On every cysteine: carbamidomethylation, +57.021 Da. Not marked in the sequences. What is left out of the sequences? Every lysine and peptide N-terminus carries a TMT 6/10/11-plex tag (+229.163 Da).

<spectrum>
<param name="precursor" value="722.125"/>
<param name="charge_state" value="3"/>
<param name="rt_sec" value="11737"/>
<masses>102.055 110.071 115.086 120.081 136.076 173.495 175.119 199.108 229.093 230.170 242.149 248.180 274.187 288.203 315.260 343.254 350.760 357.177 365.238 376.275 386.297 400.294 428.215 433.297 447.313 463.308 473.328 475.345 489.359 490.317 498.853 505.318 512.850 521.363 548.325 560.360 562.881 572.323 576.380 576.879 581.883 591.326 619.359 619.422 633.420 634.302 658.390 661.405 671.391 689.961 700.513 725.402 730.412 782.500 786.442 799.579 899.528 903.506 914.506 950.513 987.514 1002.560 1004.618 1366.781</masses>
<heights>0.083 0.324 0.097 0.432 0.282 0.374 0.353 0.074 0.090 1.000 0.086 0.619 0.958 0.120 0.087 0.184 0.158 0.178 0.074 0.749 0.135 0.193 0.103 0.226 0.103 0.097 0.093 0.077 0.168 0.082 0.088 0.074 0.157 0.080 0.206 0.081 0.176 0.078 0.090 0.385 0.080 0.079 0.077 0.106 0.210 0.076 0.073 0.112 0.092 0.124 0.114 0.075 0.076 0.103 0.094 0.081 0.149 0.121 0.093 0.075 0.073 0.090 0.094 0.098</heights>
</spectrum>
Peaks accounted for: 175.119 -> y1; 230.170 -> whole tag; 274.187 -> y2; 315.260 -> a1; 343.254 -> b1; 350.760 -> b2++; 400.294 -> b3++; 512.850 -> b5++; 576.879 -> b6++; 633.420 -> b7++; 658.390 -> y6; 689.961 -> b8++; 700.513 -> b2; 782.500 -> b10++; 786.442 -> y7; 799.579 -> b3; 899.528 -> y8
Best match: IKVPQQILQGLVDVR
Reliability: confident, 99%
Runners-up: none
Chemical formula: C93[13C]8H176N24[15N]2O25
Calculated mass: 2163.3509 Da
Bonds covered: 11 of 14
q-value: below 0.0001
Neutral mass: 2163.353 Da

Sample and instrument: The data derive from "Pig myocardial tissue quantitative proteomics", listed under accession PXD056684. Biological source: Sus scrofa domesticus. Sample details: strain: Large White; material: myocardial tissue. Digestion protease: trypsin. Recorded with HCD fragmentation (instrument: Orbitrap Fusion).